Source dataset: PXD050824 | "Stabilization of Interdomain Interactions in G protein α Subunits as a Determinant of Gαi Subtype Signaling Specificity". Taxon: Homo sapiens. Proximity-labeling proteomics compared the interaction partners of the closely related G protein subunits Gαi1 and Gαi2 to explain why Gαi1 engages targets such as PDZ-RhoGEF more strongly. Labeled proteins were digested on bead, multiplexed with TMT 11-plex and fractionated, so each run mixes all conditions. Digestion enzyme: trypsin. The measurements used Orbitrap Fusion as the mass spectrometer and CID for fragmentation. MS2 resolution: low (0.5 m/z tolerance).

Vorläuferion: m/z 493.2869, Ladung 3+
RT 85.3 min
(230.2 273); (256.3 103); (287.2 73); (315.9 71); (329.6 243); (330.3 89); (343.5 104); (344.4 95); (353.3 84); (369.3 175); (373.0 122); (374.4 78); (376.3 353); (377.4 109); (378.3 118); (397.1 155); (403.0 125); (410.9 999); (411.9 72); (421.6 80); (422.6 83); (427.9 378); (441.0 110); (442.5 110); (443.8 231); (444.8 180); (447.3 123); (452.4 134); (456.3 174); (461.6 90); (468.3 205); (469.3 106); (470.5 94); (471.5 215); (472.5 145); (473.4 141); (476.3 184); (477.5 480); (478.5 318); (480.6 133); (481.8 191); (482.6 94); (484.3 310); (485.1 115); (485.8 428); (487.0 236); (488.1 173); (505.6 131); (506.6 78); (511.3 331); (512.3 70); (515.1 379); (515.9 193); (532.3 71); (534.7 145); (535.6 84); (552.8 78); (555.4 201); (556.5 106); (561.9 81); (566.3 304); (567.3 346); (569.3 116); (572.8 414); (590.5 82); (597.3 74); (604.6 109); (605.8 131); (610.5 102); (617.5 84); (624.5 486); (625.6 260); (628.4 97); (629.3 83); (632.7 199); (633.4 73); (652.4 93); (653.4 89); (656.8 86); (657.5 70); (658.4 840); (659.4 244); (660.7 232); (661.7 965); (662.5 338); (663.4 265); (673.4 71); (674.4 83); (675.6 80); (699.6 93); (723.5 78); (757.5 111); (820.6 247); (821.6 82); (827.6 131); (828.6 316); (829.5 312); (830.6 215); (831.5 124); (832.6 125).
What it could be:
* (tmt)-GSHFPVGVVPPR, high
Modified residues: a TMT 6/10/11-plex tag on the N-terminus
Chemical formula: C66[13C]4H109N18[15N]O16
Monoisotopic mass: 1476.8404 Da
Matched intensity: 30%
Cleavages seen: 10 of 11
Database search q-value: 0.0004
Taxon: Homo sapiens
Observed mass: 1476.839 Da
Order taken from the database: none
Ion assignments:
m/z 287.2: b1
m/z 369.3: y3
m/z 374.4: b2
m/z 410.9: y8^2
m/z 427.9: b6^2
m/z 456.3: b7^2
m/z 468.3: y4
m/z 484.3: y9^2
m/z 511.3: b3
m/z 512.3: b3 M+1
m/z 552.8: y10^2
m/z 555.4: b9^2
m/z 567.3: y5
m/z 624.5: y6
m/z 625.6: y6 M+1
m/z 652.4: b11^2
m/z 658.4: b4
m/z 659.4: b4 M+1
m/z 723.5: y7
m/z 820.6: y8
m/z 821.6: y8 M+1